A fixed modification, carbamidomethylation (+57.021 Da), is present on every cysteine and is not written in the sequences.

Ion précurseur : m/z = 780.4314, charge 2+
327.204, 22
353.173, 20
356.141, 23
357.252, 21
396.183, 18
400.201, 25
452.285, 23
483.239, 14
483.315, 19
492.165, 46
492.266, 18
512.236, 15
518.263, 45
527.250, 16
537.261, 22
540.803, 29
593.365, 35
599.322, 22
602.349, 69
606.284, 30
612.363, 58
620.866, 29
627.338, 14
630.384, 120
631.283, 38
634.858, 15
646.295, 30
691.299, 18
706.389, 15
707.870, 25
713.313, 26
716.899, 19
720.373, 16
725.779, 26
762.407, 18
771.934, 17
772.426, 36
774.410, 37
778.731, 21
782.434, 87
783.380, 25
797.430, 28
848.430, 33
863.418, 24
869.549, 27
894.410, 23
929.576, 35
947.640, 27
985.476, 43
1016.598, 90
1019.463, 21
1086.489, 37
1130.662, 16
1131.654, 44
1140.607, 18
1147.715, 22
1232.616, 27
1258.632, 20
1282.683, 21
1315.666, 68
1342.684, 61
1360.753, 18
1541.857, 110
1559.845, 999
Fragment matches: {"y8": 929.576, "y9": 1016.598, "y10": 1130.662, "b5": 631.283, "y11-18(2+)": 620.866, "precursor": 1559.845}
Possible identities:
  WDKNSLTLEAVKR: fairly high, 90%
Modified residues: none
Chemical formula: C69H114N20O21
Monoisotopic mass: 1558.8467 Da
Error: +1.0 ppm
Explained intensity: 40%
Bond coverage: 3 of 12
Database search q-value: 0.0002
Source protein: Phosphopentomutase (PGM2, Q96G03)
Protein positions: 25-37
Measured neutral mass: 1558.848 Da

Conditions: organism=Homo sapiens. The proteins underwent trypsin digestion. The mass spectrometer was maXis.